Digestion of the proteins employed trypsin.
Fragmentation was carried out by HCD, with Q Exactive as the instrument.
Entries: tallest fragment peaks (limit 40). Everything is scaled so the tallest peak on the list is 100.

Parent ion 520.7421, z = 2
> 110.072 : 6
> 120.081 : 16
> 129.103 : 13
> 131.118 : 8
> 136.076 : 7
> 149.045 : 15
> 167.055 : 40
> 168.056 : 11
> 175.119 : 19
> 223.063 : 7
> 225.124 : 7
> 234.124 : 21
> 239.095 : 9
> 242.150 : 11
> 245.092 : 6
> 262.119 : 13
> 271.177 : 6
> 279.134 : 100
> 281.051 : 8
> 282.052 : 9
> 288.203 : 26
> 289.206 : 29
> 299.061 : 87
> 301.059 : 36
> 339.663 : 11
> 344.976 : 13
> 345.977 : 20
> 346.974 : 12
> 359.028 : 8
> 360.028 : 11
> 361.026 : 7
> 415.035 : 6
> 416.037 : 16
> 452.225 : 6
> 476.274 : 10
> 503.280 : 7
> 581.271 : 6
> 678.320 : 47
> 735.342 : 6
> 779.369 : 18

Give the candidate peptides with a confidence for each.
NFTPENYR
Estimated confidence: 0.99
Runners-up: none

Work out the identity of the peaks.
y1 at 175.12 | y3 at 452.23 | y4 at 581.27 | y5 at 678.32 | y5++ at 339.66 | y6 at 779.37 | b2 at 262.12 | b2-NH3 at 245.09 | a2 at 234.12 | immonium F at 120.08 | immonium Y at 136.08

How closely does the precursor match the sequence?
That is an error of -2.6 ppm, since the calculated m/z is 520.7434.

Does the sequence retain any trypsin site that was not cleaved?
No missed sites.

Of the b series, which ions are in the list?
b2.